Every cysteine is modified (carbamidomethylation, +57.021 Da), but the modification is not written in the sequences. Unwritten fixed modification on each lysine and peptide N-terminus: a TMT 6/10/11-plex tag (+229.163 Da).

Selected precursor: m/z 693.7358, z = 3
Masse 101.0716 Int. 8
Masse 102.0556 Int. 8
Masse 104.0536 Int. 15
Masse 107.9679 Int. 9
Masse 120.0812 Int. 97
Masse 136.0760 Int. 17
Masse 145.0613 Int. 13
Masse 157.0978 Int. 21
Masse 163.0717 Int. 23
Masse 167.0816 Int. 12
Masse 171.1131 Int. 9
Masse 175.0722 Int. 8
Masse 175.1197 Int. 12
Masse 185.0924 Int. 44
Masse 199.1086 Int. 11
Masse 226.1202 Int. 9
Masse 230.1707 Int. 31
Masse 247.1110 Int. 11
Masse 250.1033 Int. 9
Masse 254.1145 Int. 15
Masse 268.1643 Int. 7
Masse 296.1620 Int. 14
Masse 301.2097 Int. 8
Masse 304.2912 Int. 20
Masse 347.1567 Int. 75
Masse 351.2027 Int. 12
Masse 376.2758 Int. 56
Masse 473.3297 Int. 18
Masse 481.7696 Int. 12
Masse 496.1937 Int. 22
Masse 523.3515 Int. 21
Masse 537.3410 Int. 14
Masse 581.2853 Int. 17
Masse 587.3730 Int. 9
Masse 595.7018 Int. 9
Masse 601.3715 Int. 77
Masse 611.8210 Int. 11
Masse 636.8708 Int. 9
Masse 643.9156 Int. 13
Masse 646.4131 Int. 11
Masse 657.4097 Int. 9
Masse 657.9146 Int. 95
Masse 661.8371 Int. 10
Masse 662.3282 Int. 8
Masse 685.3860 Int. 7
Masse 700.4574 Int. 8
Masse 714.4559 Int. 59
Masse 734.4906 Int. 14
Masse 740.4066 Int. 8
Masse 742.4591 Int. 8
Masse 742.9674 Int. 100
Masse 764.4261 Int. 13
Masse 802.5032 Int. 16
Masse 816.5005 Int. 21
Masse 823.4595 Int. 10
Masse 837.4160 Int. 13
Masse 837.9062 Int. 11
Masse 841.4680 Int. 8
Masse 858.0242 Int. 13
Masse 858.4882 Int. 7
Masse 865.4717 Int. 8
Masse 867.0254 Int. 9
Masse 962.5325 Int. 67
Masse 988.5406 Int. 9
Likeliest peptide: FKPIEQLLGFTPSSG [99%]
Modifications: only the fixed ones
Chemical formula: C92[13C]8H157N19[15N]2O26
Mass error: +1.8 ppm
Share of listed intensity explained: 57%
Bonds covered: 10 of 14
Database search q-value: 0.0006
Species: Rattus norvegicus
Order taken from the database: F1-K2, P3-E5, S14-G15
Labelled peaks: imm(Q) (101.07); imm(E) (102.06); imm(F) (120.08); y2-H2O (145.06); int PS-CO (157.10); y2 (163.07); int PS-H2O (167.08); int LG (171.11); int SS (175.07); int PS (185.09); int TP (199.11); cleaved tag (230.17); y3 (250.10); y4 (347.16); b5^2 (537.34); b6^2 (601.37); b7^2 (657.91); b8^2 (714.46); b2 (734.49); b9^2 (742.97); b10^2 (816.50); b11-H2O^2 (858.02); b11^2 (867.03)

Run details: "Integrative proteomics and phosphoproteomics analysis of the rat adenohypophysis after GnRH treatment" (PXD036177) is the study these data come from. Species sampled: Rattus norvegicus. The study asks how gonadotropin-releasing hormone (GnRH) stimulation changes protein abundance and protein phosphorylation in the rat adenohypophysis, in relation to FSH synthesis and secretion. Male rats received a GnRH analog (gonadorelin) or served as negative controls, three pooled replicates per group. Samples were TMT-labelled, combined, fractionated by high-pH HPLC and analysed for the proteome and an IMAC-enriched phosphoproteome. Sample details: material: adenohypophysis; multiplexed conditions: negative control and GnRH (gonadorelin) treated. Digest: trypsin. Instrument: Q Exactive HF, HCD.